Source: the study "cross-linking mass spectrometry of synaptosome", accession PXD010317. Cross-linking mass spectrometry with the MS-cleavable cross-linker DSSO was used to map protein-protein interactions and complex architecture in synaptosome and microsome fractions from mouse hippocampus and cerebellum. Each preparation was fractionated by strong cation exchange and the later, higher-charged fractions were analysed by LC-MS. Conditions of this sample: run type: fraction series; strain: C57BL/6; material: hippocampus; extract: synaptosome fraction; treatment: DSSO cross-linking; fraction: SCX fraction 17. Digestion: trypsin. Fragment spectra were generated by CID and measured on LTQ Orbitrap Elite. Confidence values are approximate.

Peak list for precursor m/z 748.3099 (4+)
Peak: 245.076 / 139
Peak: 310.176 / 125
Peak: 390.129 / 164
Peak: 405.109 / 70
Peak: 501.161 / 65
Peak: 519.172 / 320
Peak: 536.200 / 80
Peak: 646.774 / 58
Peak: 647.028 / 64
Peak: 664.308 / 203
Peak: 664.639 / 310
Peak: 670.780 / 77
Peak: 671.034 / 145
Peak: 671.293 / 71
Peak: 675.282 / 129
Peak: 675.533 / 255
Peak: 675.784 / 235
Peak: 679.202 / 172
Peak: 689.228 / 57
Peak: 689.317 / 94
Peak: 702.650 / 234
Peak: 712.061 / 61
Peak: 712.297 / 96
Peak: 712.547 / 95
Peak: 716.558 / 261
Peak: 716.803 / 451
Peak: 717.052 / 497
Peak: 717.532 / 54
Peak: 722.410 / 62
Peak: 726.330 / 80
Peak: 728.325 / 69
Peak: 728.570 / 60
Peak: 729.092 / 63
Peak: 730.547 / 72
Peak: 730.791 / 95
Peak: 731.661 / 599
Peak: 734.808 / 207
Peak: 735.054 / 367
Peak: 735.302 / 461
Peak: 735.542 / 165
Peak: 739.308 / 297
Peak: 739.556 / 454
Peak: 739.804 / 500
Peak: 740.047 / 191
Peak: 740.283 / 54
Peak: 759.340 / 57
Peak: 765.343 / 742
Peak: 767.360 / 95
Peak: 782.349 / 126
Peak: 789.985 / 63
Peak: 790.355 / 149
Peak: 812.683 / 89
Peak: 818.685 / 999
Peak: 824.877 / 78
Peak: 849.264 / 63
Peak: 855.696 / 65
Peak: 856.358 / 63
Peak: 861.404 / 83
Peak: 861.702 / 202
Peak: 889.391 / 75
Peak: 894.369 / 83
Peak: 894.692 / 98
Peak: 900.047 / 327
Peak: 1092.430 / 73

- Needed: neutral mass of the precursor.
  The neutral mass is 2989.210 Da, from (m/z − 1.00728) × 4.

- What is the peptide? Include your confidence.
  EYDEC[+57.0215]TSDGREDGRLWC[+57.0215]ATTYDYK
Probability correct: 0.99
Could also be: none in contention

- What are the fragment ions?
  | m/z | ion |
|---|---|
| 310.176 | y2 |
| 689.317 | y5 |
| 790.355 | y6 |
| 861.404 | y7 |
| 767.360 | y12^2+ |
| 824.877 | y13^2+ |
| 889.391 | y14^2+ |
| 664.308 | y16^3+ |
| 702.650 | y17^3+ |
| 731.661 | y18^3+ |
| 765.343 | y19^3+ |
| 818.685 | y20^3+ |
| 861.702 | y21^3+ |
| 900.047 | y22^3+ |
| 675.282 | y22^4+ |
| 390.129 | b3-H2O |
| 519.172 | b4-H2O |
| 679.202 | b5-H2O |
| 1092.430 | b18-NH3^2+ |
| 245.076 | internal-DE |
| 405.109 | internal-DEC[+57.0215] |
| 664.639 | y16^3+ 13C |
| 675.533 | y22^4+ 13C |
| 675.784 | y22^4+ 13C2 |